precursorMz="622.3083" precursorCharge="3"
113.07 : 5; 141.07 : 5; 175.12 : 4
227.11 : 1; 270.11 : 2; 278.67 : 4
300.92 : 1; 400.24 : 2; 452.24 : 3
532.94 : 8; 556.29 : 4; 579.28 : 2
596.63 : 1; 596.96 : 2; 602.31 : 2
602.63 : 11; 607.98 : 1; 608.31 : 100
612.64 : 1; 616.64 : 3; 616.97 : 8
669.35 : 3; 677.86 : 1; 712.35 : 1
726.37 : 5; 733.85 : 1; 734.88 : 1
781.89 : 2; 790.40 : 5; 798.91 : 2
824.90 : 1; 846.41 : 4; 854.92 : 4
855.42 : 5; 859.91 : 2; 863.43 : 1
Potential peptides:
* [+42.0106]-PEQNSRPQNSERPQR - 0.90
Mass error: +5.1 ppm
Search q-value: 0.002
Order not shown by the fragments: S5-R6, P7-E11
Peak annotations: {"532.94": "y13^3+", "790.40": "y13-NH3^2+", "726.37": "y12-NH3^2+", "855.42": "y14-NH3^2+ isotope", "278.67": "y4^2+", "175.12": "y1", "556.29": "y9^2+", "854.92": "y14-NH3^2+", "616.64": "p-NH3^3+", "669.35": "y11-NH3^2+", "400.24": "y3", "781.89": "b13^2+", "798.91": "y13^2+", "863.43": "y14^2+", "677.86": "y11^2+", "734.88": "y12^2+"}

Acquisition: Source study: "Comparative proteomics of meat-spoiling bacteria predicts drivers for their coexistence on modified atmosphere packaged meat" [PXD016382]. Peptides were produced with trypsin as the protease. Fragmentation by HCD; spectra measured on Q Exactive HF-X.